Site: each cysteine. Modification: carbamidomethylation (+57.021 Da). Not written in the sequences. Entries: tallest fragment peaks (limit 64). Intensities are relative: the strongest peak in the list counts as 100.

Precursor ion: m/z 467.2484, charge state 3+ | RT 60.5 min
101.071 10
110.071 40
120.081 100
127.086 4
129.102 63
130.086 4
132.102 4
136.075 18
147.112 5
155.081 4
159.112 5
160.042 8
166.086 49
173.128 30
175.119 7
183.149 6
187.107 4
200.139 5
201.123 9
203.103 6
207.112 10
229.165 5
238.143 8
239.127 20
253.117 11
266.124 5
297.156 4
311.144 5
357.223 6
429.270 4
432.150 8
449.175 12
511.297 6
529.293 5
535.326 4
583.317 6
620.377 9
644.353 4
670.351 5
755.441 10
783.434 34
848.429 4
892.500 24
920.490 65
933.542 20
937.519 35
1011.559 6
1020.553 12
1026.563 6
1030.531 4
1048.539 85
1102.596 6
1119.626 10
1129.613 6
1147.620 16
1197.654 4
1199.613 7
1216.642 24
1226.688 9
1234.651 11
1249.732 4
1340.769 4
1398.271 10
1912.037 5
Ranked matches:
1. SLRPESLHQVSF (confident)
Molecular formula: C62H98N18O19; Backbone bonds with an ion: 8 of 11; Neutral mass: 1398.723 Da; Order not fixed by the main ion series: S1-L2, P4-E5, Q9-V10
Matched peaks:
101.071 10 imm(Q)
110.071 40 imm(H)
120.081 100 imm(F)
127.086 4 ?
129.102 63 ?
130.086 4 ?
132.102 4 ?
136.075 18 ?
147.112 5 ?
155.081 4 ?
159.112 5 internal VS-CO
160.042 8 ?
166.086 49 y1
173.128 30 a2
175.119 7 ?
183.149 6 ?
187.107 4 internal VS
200.139 5 ?
201.123 9 b2
203.103 6 ?
207.112 10 ?
229.165 5 ?
238.143 8 ?
239.127 20 ?
253.117 11 y2
266.124 5 internal HQ
297.156 4 ?
311.144 5 ?
357.223 6 b3
429.270 4 ?
432.150 8 ?
449.175 12 ?
511.297 6 ?
529.293 5 ?
535.326 4 ?
583.317 6 b5
620.377 9 ?
644.353 4 ?
670.351 5 b6
755.441 10 a7
783.434 34 b7
848.429 4 ?
892.500 24 a8
920.490 65 b8
933.542 20 ?
937.519 35 ?
1011.559 6 ?
1020.553 12 ?
1026.563 6 ?
1030.531 4 b9-H2O
1048.539 85 ?
1102.596 6 ?
1119.626 10 a10
1129.613 6 b10-H2O
1147.620 16 b10
1197.654 4 ?
1199.613 7 y10
1216.642 24 b11-H2O
1226.688 9 ?
1234.651 11 b11
1249.732 4 ?
1340.769 4 ?
1398.271 10 ?
1912.037 5 ?

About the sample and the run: Sample organism: Mus musculus. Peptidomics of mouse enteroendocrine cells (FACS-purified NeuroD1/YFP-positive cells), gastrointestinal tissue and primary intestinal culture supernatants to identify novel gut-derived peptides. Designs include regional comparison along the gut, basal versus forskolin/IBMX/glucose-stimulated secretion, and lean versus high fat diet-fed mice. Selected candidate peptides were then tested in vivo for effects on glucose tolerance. No protease was added before measurement. Spectra from Q Exactive.